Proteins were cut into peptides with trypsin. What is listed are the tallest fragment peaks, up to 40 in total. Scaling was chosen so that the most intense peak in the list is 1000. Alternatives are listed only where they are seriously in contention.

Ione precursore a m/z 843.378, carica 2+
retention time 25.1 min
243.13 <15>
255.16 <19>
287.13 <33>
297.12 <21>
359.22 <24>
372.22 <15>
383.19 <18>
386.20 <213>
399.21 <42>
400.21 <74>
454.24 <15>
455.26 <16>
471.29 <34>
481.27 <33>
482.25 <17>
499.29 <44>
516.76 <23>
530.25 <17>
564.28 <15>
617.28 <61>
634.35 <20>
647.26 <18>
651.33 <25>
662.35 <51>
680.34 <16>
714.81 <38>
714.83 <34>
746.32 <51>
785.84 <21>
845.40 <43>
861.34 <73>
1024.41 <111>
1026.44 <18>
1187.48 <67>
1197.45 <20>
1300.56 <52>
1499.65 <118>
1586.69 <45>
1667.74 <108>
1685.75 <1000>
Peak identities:
mz,ion
399.21,y3 +SHR
617.28,y5 +AM(ox)
746.32,y6 +E
861.34,y7 +D
1024.41,y8 +Y
1187.48,y9 +Y
1300.56,y10 +I
714.81,y11 2+ +Q
1499.65,y12 +A
1586.69,y13 +S
386.20,b4
499.29,b5 +I
662.35,b6 +Y
481.27,b5-H2O
482.25,b5-NH3
471.29,a5
634.35,a6
1685.75,p
Rank 1: VSAQIYYDEAM(ox)SHR
Confidence: high, 99%
Molecular formula: C72H108N20O25S
Calculated mass: 1684.7515 Da
Explained intensity: 77%
Measured neutral mass: 1684.741 Da
Residues the ladder does not order: A10-M11, S12-R14